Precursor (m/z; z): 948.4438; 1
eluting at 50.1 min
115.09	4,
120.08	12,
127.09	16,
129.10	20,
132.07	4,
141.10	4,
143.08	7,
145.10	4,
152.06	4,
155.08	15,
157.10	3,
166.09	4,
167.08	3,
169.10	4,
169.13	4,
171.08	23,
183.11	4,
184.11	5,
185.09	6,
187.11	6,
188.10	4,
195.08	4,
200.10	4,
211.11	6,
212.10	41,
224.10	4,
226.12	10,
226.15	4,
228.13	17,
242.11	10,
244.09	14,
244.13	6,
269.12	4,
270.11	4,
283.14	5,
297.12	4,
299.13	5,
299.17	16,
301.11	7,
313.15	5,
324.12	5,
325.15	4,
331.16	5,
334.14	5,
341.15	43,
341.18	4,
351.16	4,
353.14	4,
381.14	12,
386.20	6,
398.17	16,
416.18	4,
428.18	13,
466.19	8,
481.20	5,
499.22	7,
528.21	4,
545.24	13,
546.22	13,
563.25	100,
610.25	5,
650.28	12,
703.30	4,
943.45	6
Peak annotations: Imm-F = 120.08 | y1 = 166.09 | b2 = 228.13 | internal-SPN = 299.13 | b3 = 299.17 | internal-NEG = 301.11 | y3-H2O = 334.14 | internal-PNE = 341.15 | b4 = 386.20 | internal-PNEG = 398.17 | internal-SPNE = 428.18 | y4 = 466.19 | y5-H2O = 545.24 | y5-NH3 = 546.22 | y5 = 563.25 | y6 = 650.28 | y7-H2O = 703.30
Proposed peptides:
* VQASPNEGF 0.99
Modifications: none; Chemical formula: C41H61N11O15; Theoretical neutral mass: 947.4349 Da; Protein: Hyaluronidase-2 (HYAL2, Q12891); Taxon: Homo sapiens; Observed mass: 947.437 Da; Residues whose order the peaks leave open: V1-Q2, N6-G8

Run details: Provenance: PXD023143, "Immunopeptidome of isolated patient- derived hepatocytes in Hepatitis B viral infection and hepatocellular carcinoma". The biological material was derived from Homo sapiens. Sample conditions: extract: HLA-I bound peptides (immunoprecipitation). These peptides were analyzed without prior protease digestion. How were the spectra acquired? On Orbitrap Fusion Lumos, using HCD.